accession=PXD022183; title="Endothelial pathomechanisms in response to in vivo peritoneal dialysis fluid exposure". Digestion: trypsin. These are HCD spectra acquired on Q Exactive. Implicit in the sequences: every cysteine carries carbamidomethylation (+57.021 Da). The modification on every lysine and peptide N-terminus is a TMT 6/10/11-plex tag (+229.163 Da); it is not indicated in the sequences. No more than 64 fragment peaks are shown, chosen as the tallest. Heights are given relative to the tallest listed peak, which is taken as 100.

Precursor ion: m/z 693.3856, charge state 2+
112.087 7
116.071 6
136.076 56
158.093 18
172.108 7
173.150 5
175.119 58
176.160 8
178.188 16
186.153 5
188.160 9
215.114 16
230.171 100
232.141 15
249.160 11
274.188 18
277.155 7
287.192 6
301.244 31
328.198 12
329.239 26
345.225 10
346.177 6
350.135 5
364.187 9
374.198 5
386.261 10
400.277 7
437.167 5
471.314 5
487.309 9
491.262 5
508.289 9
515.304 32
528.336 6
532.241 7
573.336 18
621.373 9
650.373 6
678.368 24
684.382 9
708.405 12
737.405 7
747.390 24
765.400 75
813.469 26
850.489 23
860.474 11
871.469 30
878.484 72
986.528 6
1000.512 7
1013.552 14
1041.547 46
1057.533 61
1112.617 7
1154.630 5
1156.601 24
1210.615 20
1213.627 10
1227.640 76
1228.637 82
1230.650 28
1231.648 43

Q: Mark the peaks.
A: 175.119 = y1, 232.141 = y2, 345.225 = y3, 508.289 = y4, 621.373 = y5, 708.405 = y6, 871.469 = y7, 1000.512 = y8, 1057.533 = y9, 329.239 = b1, 386.261 = b2, 515.304 = b3, 678.368 = b4, 765.400 = b5, 878.484 = b6, 1041.547 = b7, 1154.630 = b8, 158.093 = y1-NH3, 215.114 = y2-NH3, 328.198 = y3-NH3, 491.262 = y4-NH3, 747.390 = b5-H2O, 860.474 = b6-H2O, 301.244 = a1, 487.309 = a3, 650.373 = a4, 737.405 = a5, 850.489 = a6, 1013.552 = a7, 684.382 = precursor-H2O^2, 249.160 = internal LY-CO, 277.155 = internal LY, 346.177 = internal YSL-H2O, 350.135 = internal GEY, 364.187 = internal YSL, 437.167 = internal GEYS, 112.087 = Imm-R-NH3, 136.076 = Imm-Y, 230.171 = cleaved tag

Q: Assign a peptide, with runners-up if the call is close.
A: VGEYSLYIGR (confidence 99%)
Probable co-eluting peptide: GLAGLGDVAEVR, 2+, precursor 693.40. Ions: 274.188 = y2, 400.277 = b2, 471.314 = b3, 528.336 = b4, 573.336 = y5, 813.469 = b7, 986.528 = y10, 1112.617 = b10